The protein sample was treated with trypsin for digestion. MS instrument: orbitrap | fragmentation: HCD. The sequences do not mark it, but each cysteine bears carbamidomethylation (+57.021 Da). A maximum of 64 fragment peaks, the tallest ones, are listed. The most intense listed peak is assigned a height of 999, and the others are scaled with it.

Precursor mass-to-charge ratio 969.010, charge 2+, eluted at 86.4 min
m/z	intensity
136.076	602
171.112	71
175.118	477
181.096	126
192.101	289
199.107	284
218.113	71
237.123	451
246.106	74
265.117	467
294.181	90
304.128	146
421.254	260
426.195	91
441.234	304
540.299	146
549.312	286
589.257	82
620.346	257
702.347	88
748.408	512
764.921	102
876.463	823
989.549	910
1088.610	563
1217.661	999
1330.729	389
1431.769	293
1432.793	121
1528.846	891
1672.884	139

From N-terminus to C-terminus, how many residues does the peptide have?
Peptide length = 17 residues.

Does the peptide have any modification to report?
No modifications to list.

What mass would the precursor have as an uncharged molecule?
Using (m/z − 1.00728) × 2, the mass is 1936.005 Da.

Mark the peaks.
175.118 -> y1+ +R; 421.254 -> y3+ +FV; 549.312 -> y4+ +Q; 620.346 -> y5+ +A; 748.408 -> y6+ +Q; 876.463 -> y7+ +Q; 989.549 -> y8+ +L; 1088.610 -> y9+ +V; 1217.661 -> y10+ +E; 1330.729 -> y11+ +I; 1431.769 -> y12+ +T; 1528.846 -> y13+ +P; 764.921 -> y13++; 1672.884 -> y15+ +GS; 265.117 -> b2+ +YT; 304.128 -> b3-H2O+; 589.257 -> b6-H2O+; 702.347 -> b7-H2O+; 237.123 -> a2+; 171.112 -> internal-PT-CO; 181.096 -> internal-PT-H2O; 199.107 -> internal-PT; 246.106 -> internal-TGS; 441.234 -> internal-PTIE; 540.299 -> internal-PTIEV; 136.076 -> imm Y

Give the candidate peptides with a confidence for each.
YTGSPTIEVLQQAQFVR
Confidence in the match: firm, 99%